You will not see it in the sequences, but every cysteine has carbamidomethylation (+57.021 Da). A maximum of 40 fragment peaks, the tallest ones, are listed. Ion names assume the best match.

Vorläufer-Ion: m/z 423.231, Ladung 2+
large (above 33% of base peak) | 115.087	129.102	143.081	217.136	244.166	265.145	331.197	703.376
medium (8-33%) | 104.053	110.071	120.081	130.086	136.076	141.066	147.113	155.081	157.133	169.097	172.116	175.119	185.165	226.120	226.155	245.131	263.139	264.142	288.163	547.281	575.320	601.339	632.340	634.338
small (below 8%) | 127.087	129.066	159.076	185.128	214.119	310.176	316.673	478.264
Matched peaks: y1 +K (147.113), y2 +P (244.166), y3 +S (331.197), y4 +F (478.264), y5 +P (575.320), y5 2+ (288.163), y6 +G (632.340), y6 2+ (316.673), y7 +A (703.376), b2 +AA (143.081), b3 +A (214.119), y1-H2O (129.102), y1-NH3 (130.086), y2-H2O (226.155), a2 (115.087), GP-CO internal (127.087), AG internal (129.066), GP internal (155.081), AGP internal (226.120), Imm-F (120.081)
Candidate peptides: {"AAAGPFSPK": "99%"}
Modified residues: none | Chemical formula: C39H60N10O11 | Calculated mass: 844.4443 Da | Explained intensity: 64% | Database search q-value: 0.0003 | Neutral mass: 844.447 Da

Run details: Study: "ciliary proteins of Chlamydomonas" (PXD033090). The sample originates from Chlamydomonas reinhardtii. The proteins were cleaved with trypsin. Instrument = Q Exactive HF; fragmentation = HCD.